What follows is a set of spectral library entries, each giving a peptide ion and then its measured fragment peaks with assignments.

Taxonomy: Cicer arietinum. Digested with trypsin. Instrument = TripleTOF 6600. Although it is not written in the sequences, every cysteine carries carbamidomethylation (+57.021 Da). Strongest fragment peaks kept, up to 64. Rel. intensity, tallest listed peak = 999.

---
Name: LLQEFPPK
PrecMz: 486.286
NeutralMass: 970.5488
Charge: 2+
mz_values: [745.384, 341.219, 199.181, 858.462, 136.076, 175.117, 227.176, 694.371, 244.164, 340.256, 509.603, 728.358, 730.412, 185.166, 191.080, 226.159, 312.226, 331.202, 364.193, 368.160, 387.169, 399.184, 488.293, 496.215, 518.257, 534.301, 536.293, 602.323, 603.337, 617.330, 632.286, 759.385, 534.242, 759.449, 826.330, 826.375, 1267.634, 882.464, 884.459, 995.548, 1056.532, 1057.437, 1074.407, 1193.480]
intensity_values: [999, 708, 490, 327, 218, 218, 218, 169, 163, 163, 163, 163, 163, 109, 109, 109, 109, 109, 109, 109, 109, 109, 109, 109, 109, 109, 109, 109, 109, 109, 109, 109, 54, 54, 54, 54, 48, 45, 45, 45, 45, 45, 45, 45]
ann: ["y6", "y3", "a2", "y7", null, null, "b2", null, "y2", null, null, "y6-NH3", null, null, null, null, null, null, "y6-H2O(2+)", null, null, null, "y4", null, null, null, null, null, null, "y5", null, null, null, null, null, null, null, null, null, null, null, null, null, null]
Probability: 90%

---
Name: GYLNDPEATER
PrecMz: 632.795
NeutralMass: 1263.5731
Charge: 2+
mz_values: [702.338, 931.404, 193.096, 817.375, 221.092, 136.077, 343.162, 405.212, 304.162, 605.285, 1044.473, 1056.478, 495.220, 175.115, 203.067, 255.133, 334.182, 356.198, 449.201, 467.217, 476.249, 546.220, 623.785, 685.303, 844.459, 848.381, 914.387, 1027.475, 1062.500, 1133.520, 112.054, 112.081, 138.067, 138.090, 334.148, 496.157, 716.297, 716.350, 976.444, 976.510, 1046.455, 1046.510, 1380.171, 1253.660, 496.216]
intensity_values: [999, 370, 230, 116, 116, 115, 115, 115, 69, 69, 69, 69, 60, 46, 46, 46, 46, 46, 46, 46, 46, 46, 46, 46, 46, 46, 46, 46, 46, 46, 23, 23, 23, 23, 23, 23, 23, 23, 23, 23, 23, 23, 20, 19, 11]
ann: ["y6", "y8", "a2", "y7", "b2", "immonium Y", "y6-NH3(2+)", "y3", "y2", "y5", null, null, null, null, null, null, "b3", null, null, null, "y4", "b5-NH3", "parent-H2O(2+)", "y6-NH3", null, null, "y8-NH3", "y9-NH3", null, null, null, null, null, null, null, null, null, null, null, null, null, null, null, null, null]
Probability: 99%

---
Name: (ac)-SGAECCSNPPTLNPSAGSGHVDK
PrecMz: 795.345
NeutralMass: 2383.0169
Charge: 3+
mz_values: [954.458, 1476.740, 523.287, 258.109, 522.142, 187.070, 387.153, 699.338, 230.117, 296.161, 477.732, 770.371, 857.415, 1476.733, 321.067, 426.237, 690.349, 1068.515, 294.161, 409.247, 555.296, 693.323, 729.874, 807.339, 1282.620, 1459.704, 979.472, 504.174, 129.061, 169.061, 201.085, 240.089, 248.070, 352.134, 362.101, 391.225, 398.113, 399.238, 529.169, 598.204, 619.206, 621.270, 858.406, 872.261, 898.512, 969.546, 1021.485, 1079.525, 1117.532, 1153.606, 1181.606, 1363.659, 1413.511, 1182.577, 1182.635, 1587.604, 1380.677, 1383.544, 1387.726, 1432.741, 1451.585, 1542.722]
intensity_values: [999, 613, 441, 440, 309, 268, 230, 192, 192, 192, 192, 192, 192, 192, 153, 153, 153, 136, 115, 115, 115, 115, 115, 115, 115, 115, 101, 97, 77, 77, 77, 77, 77, 77, 77, 77, 77, 77, 77, 77, 77, 77, 77, 77, 77, 77, 77, 77, 77, 77, 77, 77, 77, 38, 38, 34, 32, 32, 32, 32, 32, 32]
ann: ["y10", "y15", "int. PPTLN", "b3", "int. CCSN", "b2", "b4", "y7", "a3", "int. PPT", "y10(2+)", "y8", "y9", null, "int. CC", "int. PTLN", "y14(2+)", "y11", null, null, "y5", null, "y15-H2O(2+)", null, "y13", "y15-NH3", null, null, null, "b2-H2O", "int. AE", null, "int. CS", null, null, null, null, null, "b5-H2O", null, null, null, null, null, null, null, null, null, null, null, "y12", null, null, null, null, null, null, null, null, null, null, null]
Probability: 99%

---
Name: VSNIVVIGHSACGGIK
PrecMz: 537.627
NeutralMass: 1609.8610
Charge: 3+
mz_values: [802.449, 1197.640, 886.416, 731.410, 1511.793, 999.497, 1098.571, 692.341, 414.236, 1098.575, 1424.764, 801.450, 301.150, 660.371, 730.409, 159.112, 561.306, 829.397, 159.075, 386.239, 202.082, 659.375, 187.105, 272.163, 261.158, 999.509, 228.136, 513.295, 915.531, 655.865, 200.140, 327.201, 283.141, 343.197, 315.164, 432.262, 886.423, 1197.633, 431.262, 560.298, 185.130, 415.194, 458.267, 747.888, 147.112, 171.145, 534.263, 282.051, 185.164, 496.272, 131.081, 344.195, 397.210, 542.299, 747.401, 868.424, 400.219, 141.102, 199.143, 287.170, 718.377, 740.309, 761.877, 713.386]
intensity_values: [999, 727, 689, 555, 489, 484, 388, 354, 345, 344, 342, 340, 329, 323, 298, 279, 272, 252, 248, 238, 230, 226, 222, 222, 208, 205, 203, 200, 187, 174, 171, 164, 148, 148, 148, 139, 139, 130, 123, 108, 105, 104, 104, 104, 102, 96, 88, 87, 86, 71, 70, 70, 70, 70, 70, 70, 64, 61, 61, 61, 61, 61, 61, 55]
ann: [null, "y12", null, null, "y15", null, "y11", "y7", "b4", null, "y14", null, "b3", null, null, "y3(2+)", null, "y8", null, "a4", null, null, "b2", null, null, "y10", null, "b5", null, "y13(2+)", null, "int. NIV", "b3-H2O", null, "int. SNI", null, "y9", null, null, null, null, null, null, "y15-NH3(2+)", "y1", null, "y5", null, null, "b5-NH3", null, null, "b4-NH3", null, "y15-H2O(2+)", "y9-H2O", null, null, null, null, null, null, null, null]
Probability: 99%